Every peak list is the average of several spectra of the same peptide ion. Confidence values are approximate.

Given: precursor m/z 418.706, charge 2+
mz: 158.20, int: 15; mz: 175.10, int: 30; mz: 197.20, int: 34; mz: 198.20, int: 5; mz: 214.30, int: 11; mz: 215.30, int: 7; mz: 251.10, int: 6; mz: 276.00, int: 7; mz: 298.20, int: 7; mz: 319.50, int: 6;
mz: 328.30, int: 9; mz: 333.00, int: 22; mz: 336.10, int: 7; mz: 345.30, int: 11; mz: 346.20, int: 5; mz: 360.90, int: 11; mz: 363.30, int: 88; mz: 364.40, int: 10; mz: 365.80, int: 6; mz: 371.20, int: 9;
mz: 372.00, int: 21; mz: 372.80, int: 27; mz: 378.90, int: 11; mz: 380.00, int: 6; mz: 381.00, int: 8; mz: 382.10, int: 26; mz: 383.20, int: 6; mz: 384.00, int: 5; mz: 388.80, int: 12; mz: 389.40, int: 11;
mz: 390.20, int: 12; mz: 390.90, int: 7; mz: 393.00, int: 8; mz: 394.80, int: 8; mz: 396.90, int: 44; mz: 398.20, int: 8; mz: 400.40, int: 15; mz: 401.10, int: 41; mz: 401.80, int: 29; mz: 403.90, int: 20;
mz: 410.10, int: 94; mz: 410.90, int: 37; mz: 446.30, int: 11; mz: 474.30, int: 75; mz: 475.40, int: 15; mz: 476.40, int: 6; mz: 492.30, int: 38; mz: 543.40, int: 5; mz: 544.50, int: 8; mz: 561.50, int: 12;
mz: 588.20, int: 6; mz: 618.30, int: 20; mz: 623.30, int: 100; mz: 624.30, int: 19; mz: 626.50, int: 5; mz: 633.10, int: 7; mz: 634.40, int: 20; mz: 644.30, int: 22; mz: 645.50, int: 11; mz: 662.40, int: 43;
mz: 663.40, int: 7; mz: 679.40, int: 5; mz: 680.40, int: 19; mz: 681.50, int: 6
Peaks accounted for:
y1 +R	175.10
y3 +ST	363.30
y4 +E	492.30
y5 +M	623.30
b2 +GR	214.30
b4 +ME	474.30
b6 +ST	662.40
y1-NH3	158.20
b2-NH3	197.20
b3-NH3	328.30
b5-H2O	543.40
b6-H2O	644.30
a4	446.30
a6	634.40
b3 or y3-H2O	345.30
precursor-H2O²⁺	410.10
y3 iso1	364.40
b4 iso1	475.40
y5 iso1	624.30
b6 iso1	663.40
Matches:
1) GRMESTR: 99%
Mods: none; Chemical formula: C31H57N13O12S; Explained intensity: 54%; Cleavages seen: 4 of 6; From protein: Glutathione S-transferase A1 (GSTA1, P08263); Protein positions: 14-20; Taxon: Homo sapiens

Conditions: In terms of species, the sample is from Homo sapiens. Fragmentation: CID. The fragment scans are low resolution (about ±0.5 m/z).